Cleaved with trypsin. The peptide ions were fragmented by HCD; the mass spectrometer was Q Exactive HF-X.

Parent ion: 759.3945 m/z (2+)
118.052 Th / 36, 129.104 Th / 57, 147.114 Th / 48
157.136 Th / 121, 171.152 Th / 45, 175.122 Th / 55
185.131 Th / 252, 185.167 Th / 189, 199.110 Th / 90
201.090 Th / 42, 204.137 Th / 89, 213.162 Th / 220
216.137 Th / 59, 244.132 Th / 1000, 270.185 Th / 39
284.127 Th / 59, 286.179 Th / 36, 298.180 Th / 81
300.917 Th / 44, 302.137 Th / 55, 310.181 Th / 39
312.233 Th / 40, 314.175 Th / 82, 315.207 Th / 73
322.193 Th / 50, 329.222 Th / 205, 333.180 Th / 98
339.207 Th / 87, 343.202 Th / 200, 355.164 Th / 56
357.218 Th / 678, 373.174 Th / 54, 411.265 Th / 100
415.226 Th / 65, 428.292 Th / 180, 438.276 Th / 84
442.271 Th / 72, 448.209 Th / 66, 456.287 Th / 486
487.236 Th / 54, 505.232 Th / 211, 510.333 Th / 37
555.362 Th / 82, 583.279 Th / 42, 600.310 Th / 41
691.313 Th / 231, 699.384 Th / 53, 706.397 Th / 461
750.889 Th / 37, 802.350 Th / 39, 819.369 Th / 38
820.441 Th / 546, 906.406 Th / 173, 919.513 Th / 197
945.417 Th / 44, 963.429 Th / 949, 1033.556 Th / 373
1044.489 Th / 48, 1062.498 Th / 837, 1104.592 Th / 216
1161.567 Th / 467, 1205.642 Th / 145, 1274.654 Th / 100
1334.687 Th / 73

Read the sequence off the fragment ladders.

Converting the precursor at m/z 759.3945 (2+) to neutral mass gives 1516.774 Da.

The y ions, taken from the C-terminus, build up from water plus a proton (19.018):
y1 147.114: +128.096 = K
y2 204.137: +57.023 = G
y3 333.180: +129.043 = E
y4 448.209: +115.029 = D
y5 505.232: +57.023 = G
y6 691.313: +186.081 = W
y7 819.369: +128.056 = Q
y8 906.406: +87.037 = S
y9 963.429: +57.023 = G
y10 1062.498: +99.069 = V
y11 1161.567: +99.069 = V
y12 1274.654: +113.087 = L/I
What remains between the final y ion and the whole peptide (MH+)? 243.13 = maybe D + K, or R + S; order not shown

b series from the N-terminal end, starting value H+ (1.007):
b 244.132: +243.125 = maybe D + K, or R + S; order not shown
b 357.218: +113.086 = L/I
b 456.287: +99.069 = V
b 555.362: +99.075 = V

Sequence with mass gaps: {243.125}LVVGSQWGDEGK. I and L are not distinguished.

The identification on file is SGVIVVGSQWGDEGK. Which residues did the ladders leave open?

The gap of 243.125 is SGV, calculated 243.122.
Whole peptide: calculated 1516.752 Da, measured 1516.774.

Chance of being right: 0.99
Assignments: 129.104 y1-H2O, 147.114 y1, 185.167 int(VI-CO), 204.137 y2, 213.162 int(VI), 216.137 a3, 244.132 b3, 270.185 int(GVI), 312.233 int(VIV), 329.222 a4, 333.180 y3, 339.207 b4-H2O, 343.202 int(VVGS), 357.218 b4, 428.292 a5, 438.276 b5-H2O, 448.209 y4, 456.287 b5, 505.232 y5, 555.362 b6, 691.313 y6, 802.350 y7-NH3, 819.369 y7, 906.406 y8, 945.417 y9-H2O, 963.429 y9, 1044.489 y10-H2O, 1062.498 y10, 1161.567 y11, 1274.654 y12
Likely co-fragmented peptide: IAETANVNPSTVFR (2+, m/z 759.91): 175.122 y1, 185.131 b2, 314.175 b3, 322.193 y2, 415.226 b4, 600.310 b6, 706.397 y6, 820.441 y7, 919.513 y8, 1033.556 y9, 1104.592 y10, 1205.642 y11, 1334.687 y12